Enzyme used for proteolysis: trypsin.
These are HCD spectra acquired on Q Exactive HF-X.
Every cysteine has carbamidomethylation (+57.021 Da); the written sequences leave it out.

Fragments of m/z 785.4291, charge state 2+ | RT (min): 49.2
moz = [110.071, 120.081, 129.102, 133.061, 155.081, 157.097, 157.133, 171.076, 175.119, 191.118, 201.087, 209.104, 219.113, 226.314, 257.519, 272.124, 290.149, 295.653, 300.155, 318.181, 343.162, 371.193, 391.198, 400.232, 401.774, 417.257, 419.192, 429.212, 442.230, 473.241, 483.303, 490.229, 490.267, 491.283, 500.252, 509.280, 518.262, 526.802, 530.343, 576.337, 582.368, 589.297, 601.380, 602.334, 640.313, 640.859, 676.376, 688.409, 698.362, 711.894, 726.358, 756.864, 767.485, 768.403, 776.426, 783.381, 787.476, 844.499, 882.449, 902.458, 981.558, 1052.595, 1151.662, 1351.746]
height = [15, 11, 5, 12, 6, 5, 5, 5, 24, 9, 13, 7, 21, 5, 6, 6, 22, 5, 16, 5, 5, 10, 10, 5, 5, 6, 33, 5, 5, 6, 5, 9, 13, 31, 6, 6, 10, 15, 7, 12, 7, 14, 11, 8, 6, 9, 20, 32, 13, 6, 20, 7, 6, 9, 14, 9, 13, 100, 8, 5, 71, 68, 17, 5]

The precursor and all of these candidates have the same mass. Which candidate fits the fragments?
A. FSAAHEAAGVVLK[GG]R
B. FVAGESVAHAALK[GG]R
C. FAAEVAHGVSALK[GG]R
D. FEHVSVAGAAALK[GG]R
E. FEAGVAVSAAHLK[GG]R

Select C (FAAEVAHGVSALK[GG]R). Match counts for b and y ions: 5 for A, 7 for B, 25 for C, 6 for D and 5 for E.

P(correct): 0.99
Peak assignments: y1 = 175.12 | y2 = 417.26 | y3 = 530.34 | y4 = 601.38 | y5 = 688.41 | y6 = 787.48 | y7 = 844.50 | y8 = 981.56 | y8(2+) = 491.28 | y9 = 1052.60 | y9(2+) = 526.80 | y10 = 1151.66 | y10(2+) = 576.34 | y11(2+) = 640.86 | y12 = 1351.75 | y12(2+) = 676.38 | y13(2+) = 711.89 | b2 = 219.11 | b3 = 290.15 | b4 = 419.19 | b5 = 518.26 | b6 = 589.30 | b7 = 726.36 | b8 = 783.38 | b9 = 882.45 | y2-NH3 = 400.23 | b5-H2O = 500.25 | a2 = 191.12 | a4 = 391.20 | a5 = 490.27 | a7 = 698.36 | precursor-H2O(2+) = 776.43 | internal GV-CO = 129.10 | internal GV = 157.10 | internal AE = 201.09 | internal AH = 209.10 | internal AAE = 272.12 | internal AEV = 300.16 | internal AAEV = 371.19 | immonium H = 110.07 | immonium F = 120.08